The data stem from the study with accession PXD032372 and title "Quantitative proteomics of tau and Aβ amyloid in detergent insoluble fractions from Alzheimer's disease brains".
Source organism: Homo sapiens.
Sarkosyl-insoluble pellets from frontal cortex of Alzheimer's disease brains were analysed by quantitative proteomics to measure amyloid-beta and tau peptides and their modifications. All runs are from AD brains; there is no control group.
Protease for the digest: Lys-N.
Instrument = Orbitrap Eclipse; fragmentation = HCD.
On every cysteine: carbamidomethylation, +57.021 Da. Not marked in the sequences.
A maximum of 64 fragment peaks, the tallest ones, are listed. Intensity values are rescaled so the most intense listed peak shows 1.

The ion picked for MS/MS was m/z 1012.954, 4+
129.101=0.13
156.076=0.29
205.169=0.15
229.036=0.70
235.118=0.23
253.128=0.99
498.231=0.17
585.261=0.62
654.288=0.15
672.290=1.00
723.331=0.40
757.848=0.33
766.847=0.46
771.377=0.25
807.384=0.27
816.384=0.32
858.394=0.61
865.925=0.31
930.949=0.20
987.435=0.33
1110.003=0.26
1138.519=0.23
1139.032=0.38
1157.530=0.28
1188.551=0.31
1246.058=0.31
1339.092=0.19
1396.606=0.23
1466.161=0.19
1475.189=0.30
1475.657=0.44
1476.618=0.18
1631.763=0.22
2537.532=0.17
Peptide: KDFSRSSSSASSFASVVEETEGVDGEDTGLESVSSSGTPH
Probability correct: 90%
Not ruled out: none in contention
Mods: none; Chemical formula: C166H258N46O72; Backbone bonds with an ion: 15 of 39; Taxon: Homo sapiens; Order taken from the database: K1-A14, E18-E21, V23-T28, G29-L30, S36-T38
Peaks accounted for: y7 at 672.290, y2 at 253.128, y6 at 585.261, y9 at 858.394, b15++ at 766.847, b14++ at 723.331, b15-H2O++ at 757.848, y10 at 987.435, b16++ at 816.384, b17++ at 865.925, y1 at 156.076, y12 at 1157.530, b16-H2O++ at 807.384, b21++ at 1110.003, y8 at 771.377, y2-H2O at 235.118, b22++ at 1138.519, b16 at 1631.763, b29-H2O++ at 1466.161, y5 at 498.231, y7-H2O at 654.288